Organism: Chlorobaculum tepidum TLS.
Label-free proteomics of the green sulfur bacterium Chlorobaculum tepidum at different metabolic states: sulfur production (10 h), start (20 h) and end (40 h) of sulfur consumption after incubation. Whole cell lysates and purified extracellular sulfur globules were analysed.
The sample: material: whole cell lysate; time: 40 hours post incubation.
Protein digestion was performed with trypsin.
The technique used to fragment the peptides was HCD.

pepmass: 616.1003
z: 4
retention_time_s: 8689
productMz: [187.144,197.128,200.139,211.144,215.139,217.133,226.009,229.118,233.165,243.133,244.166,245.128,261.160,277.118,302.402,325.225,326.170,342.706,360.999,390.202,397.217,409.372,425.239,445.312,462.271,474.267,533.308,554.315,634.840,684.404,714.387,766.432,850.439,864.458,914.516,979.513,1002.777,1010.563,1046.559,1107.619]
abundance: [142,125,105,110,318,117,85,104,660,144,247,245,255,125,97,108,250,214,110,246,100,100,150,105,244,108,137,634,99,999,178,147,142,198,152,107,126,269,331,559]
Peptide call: LFEIIDAKPEVVPPAKPEPFPK, 90%
Mods: none
Error: +2.1 ppm
Intensity explained: 43%
Bond coverage: 7 of 21
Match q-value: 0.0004
Species: Chlorobaculum tepidum
Neutral mass: 2460.372 Da
Annotated peaks: {"233.165": "a2", "244.166": "y2", "261.160": "b2", "326.170": "internal PEV", "390.202": "b3", "425.239": "internal PEVV", "554.315": "y10++", "714.387": "y6", "766.432": "y14++", "914.516": "b17-NH3++", "1010.563": "y9", "1107.619": "y10"}